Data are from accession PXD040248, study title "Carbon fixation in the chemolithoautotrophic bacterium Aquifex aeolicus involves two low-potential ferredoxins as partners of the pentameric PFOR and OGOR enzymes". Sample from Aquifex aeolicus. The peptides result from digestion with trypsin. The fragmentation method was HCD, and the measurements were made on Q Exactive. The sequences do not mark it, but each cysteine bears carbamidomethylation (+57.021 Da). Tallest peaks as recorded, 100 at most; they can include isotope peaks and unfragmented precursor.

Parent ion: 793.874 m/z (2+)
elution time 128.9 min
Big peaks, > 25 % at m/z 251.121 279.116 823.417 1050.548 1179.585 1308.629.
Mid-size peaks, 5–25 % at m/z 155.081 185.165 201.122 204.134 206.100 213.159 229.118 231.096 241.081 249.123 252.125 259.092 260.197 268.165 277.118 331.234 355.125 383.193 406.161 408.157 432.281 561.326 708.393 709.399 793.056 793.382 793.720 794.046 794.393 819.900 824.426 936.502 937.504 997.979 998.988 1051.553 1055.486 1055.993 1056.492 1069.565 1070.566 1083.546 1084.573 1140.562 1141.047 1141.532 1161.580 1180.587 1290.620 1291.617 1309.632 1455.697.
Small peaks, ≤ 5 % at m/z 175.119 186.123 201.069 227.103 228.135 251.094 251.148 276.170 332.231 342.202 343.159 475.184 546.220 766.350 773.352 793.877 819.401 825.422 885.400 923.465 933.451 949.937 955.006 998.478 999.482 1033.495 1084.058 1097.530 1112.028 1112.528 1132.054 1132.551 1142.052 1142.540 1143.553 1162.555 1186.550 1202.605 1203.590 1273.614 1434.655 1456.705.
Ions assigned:
* 201.122 = internal LD-28
* 228.135 = internal NL
* 229.118 = internal LD
* 231.096 = internal ET
* 241.081 = internal EE-18
* 249.123 = internal FE-28
* 251.121 = a2
* 252.125 = a2 isotope
* 259.092 = internal EE
* 260.197 = y2
* 277.118 = internal FE
* 279.116 = b2
* 331.234 = y3
* 343.159 = internal NLD
* 406.161 = internal FEE
* 408.157 = b3
* 432.281 = y4
* 561.326 = y5
* 708.393 = y6
* 709.399 = y6 isotope
* 793.877 = prec^2+
* 823.417 = y7
* 824.426 = y7 isotope
* 825.422 = y7 2nd isotope
* 936.502 = y8
* 937.504 = y8 isotope
* 1050.548 = y9
* 1051.553 = y9 isotope
* 1161.580 = y10-18
* 1162.555 = y10-17
* 1179.585 = y10
* 1180.587 = y10 isotope
* 1290.620 = y11-18
* 1291.617 = y11-18 isotope
* 1308.629 = y11
* 1309.632 = y11 isotope
* 1455.697 = y12
* 1456.705 = y12 isotope
Possible sequences:
#1 MFEENLDFETALK (prob. 0.99)
Modifications: none
Elemental formula: C71H107N15O24S
Monoisotopic mass: 1585.7334 Da
Cleavages seen: 11 of 12
Source protein: Homoserine dehydrogenase (thrA, O67677)
Measured neutral mass: 1585.733 Da
Order not fixed by the main ion series: L12-K13